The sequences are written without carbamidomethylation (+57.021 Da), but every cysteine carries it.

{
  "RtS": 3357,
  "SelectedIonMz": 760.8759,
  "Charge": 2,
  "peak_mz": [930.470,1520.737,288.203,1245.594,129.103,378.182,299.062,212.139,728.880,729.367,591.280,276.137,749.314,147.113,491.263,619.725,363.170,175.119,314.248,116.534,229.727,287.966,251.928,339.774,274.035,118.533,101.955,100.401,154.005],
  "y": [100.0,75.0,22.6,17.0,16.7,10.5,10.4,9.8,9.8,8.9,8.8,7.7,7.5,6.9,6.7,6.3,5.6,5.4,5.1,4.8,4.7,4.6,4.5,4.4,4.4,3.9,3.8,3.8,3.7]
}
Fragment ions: 930.470: y8+ | 1520.737: parent+ | 129.103: y1-H2O+ | 378.182: y3+ | 212.139: b2-CH4SO+ | 728.880: parent-CH4SO++ | 591.280: b5+ | 276.137: b2+ | 147.113: y1+ | 491.263: y4+ | 363.170: b3+
Peptide candidates:
- M(+15.99)KSDLPDNILCAK | 0.99
Formula: C63H109N17O22S2; Calculated mass: 1519.7375 Da; Backbone bonds with an ion: 6 of 12; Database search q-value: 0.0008; Source protein: Dynein axonemal heavy chain 7 (Dhc36C, A0A6H2EJG3); Position in protein: 76-88; Species: Drosophila melanogaster; Observed mass: 1519.737 Da

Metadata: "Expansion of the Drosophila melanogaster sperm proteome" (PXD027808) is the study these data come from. Origin (species): Drosophila melanogaster. Sample conditions: strain: w1118; material: sperm from seminal vesicles; time: 7 days old; medium: cornmeal medium. enzyme=trypsin. For these measurements the instrument was Q Exactive.